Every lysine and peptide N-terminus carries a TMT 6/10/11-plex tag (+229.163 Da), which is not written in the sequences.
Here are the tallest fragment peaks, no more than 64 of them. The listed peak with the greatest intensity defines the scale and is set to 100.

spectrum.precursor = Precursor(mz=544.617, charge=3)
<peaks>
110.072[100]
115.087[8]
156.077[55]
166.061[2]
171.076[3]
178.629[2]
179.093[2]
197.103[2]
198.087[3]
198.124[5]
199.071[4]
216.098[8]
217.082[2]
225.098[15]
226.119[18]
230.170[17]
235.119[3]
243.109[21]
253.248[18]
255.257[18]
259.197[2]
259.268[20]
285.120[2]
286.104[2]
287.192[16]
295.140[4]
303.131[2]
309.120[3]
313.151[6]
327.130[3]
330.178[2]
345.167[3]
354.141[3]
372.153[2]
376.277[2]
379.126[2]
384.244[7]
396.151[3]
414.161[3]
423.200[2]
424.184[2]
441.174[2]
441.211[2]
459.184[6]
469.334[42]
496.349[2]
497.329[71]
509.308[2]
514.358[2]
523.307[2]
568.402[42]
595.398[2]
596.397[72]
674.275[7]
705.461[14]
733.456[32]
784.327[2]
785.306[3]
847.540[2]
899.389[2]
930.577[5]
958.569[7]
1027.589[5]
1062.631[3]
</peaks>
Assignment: GPLVHPQSQSQ(deam)SH (prob. 99%)
PTMs: deamidation on Q11
Explained intensity: 84%
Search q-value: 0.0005
Taxon: Pisum sativum
Precursor neutral mass: 1630.829 Da
Residues whose order the peaks leave open: P6-Q7
Matched peaks: 110.072 is imm. H | 156.077 is y1 | 198.087 is QS-H2O internal | 198.124 is PQ-CO internal | 199.071 is SQ(deam)-H2O internal | 216.098 is QS internal | 217.082 is SQ(deam) internal | 225.098 is y2-H2O | 226.119 is PQ internal | 230.170 is intact tag | 235.119 is HP internal | 243.109 is y2 | 259.197 is a1 | 285.120 is y5-H2O²⁺ | 287.192 is b1 | 295.140 is PQS-H2O internal | 303.131 is SQS internal | 313.151 is PQS internal | 354.141 is y3-H2O | 372.153 is y3 | 384.244 is b2 | 441.174 is y4-H2O | 441.211 is PQSQ internal | 459.184 is y4 | 469.334 is a3 | 497.329 is b3 | 523.307 is b8²⁺ | 568.402 is a4 | 596.397 is b4 | 674.275 is y6 | 705.461 is a5 | 733.456 is b5 | 784.327 is y7-H2O | 785.306 is y7-NH3 | 899.389 is y8 | 930.577 is a7 | 958.569 is b7 | 1027.589 is b8-H2O

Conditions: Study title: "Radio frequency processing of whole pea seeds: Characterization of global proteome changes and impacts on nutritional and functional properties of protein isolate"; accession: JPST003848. This one is from Lathyrus oleraceus subsp. oleraceus. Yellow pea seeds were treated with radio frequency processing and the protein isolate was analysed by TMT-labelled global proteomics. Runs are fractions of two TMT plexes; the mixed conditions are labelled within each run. The enzyme used for digestion was trypsin. Data acquired on Q Exactive.